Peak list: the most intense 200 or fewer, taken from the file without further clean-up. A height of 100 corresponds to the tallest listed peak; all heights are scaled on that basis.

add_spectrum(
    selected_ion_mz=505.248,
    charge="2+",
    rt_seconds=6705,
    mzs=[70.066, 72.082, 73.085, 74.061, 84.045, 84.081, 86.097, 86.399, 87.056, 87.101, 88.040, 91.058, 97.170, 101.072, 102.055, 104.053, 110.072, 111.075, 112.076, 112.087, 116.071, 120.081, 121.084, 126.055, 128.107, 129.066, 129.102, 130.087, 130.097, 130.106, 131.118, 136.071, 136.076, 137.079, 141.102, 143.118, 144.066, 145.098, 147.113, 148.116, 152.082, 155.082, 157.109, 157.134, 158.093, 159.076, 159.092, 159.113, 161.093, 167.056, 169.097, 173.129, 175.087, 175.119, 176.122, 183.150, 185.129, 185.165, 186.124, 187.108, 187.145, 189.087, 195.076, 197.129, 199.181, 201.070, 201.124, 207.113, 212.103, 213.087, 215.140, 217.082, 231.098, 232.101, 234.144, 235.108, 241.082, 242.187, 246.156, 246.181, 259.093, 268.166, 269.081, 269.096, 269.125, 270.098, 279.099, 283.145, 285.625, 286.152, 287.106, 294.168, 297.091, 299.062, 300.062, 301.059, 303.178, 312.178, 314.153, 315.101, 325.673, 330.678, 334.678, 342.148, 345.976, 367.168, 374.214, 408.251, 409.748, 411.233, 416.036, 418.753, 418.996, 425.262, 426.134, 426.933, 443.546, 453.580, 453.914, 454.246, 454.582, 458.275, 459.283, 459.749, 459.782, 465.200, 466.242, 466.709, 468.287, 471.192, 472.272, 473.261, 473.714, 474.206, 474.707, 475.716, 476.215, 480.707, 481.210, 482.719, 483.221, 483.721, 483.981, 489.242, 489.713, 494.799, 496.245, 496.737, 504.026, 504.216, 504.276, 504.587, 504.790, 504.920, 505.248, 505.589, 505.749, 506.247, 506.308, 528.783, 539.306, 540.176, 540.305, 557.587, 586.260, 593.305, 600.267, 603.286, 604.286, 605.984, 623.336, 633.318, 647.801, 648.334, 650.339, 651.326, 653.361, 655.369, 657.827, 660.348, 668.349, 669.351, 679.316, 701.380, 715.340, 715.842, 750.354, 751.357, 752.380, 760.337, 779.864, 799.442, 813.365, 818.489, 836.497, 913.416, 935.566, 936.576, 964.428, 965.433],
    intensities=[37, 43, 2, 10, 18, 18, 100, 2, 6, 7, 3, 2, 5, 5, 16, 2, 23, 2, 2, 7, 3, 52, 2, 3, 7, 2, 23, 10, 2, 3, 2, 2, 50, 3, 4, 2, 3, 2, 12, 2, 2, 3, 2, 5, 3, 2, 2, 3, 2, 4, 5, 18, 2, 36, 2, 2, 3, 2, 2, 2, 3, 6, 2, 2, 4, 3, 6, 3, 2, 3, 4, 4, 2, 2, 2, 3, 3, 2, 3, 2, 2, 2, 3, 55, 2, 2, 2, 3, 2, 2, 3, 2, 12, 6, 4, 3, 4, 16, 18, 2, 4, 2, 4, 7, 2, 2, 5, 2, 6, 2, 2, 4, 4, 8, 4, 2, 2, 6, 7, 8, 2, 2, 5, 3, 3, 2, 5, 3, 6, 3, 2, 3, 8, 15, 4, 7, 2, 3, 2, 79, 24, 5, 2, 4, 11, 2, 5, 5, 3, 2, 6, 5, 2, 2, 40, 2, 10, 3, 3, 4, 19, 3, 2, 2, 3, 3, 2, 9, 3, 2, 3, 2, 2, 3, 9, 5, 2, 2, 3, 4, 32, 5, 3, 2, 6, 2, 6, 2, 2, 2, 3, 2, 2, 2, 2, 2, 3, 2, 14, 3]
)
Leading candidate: C[Nethylmaleimide]IENLHR
Conf.: 95%
Intensity explained: 31%
Bonds covered: 5 of 6
Protein match: RE24907p (Saf-B, Q8IGV1)
Residues: 418-424
Organism: Drosophila melanogaster
Measured neutral mass: 1008.481 Da
Assigned peaks:
imm E-H2O	84.045
imm L/I	86.097
imm N	87.056
imm L/I isotope	87.101
imm E	102.055
imm H	110.072
imm H isotope	111.075
imm R-NH3	112.087
y1-H2O	157.109
y1-NH3	158.093
y1	175.119
y1 isotope	176.122
a1	201.070
y2-H2O	294.168
y2	312.178
a2	314.153
y5-H2O²⁺	325.673
y5²⁺	334.678
b2	342.148
y3	425.262
b3	471.192
precursor-H2O²⁺	496.245
precursor-NH3²⁺	496.737
precursor²⁺	505.248
precursor²⁺ isotope	505.749
precursor²⁺ 2nd isotope	506.247
y4	539.306
y4 isotope	540.305
y5-H2O	650.339
y5-NH3	651.326
y5	668.349
y5 isotope	669.351

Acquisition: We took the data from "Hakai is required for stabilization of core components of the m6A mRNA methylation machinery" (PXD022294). Species of origin: Drosophila melanogaster. Recorded for this sample: strain: S2R+; material: cells; genotype: control knockdown (lacZ dsRNA). The proteins were cleaved with trypsin. Spectra were recorded on Q Exactive Plus using HCD fragmentation.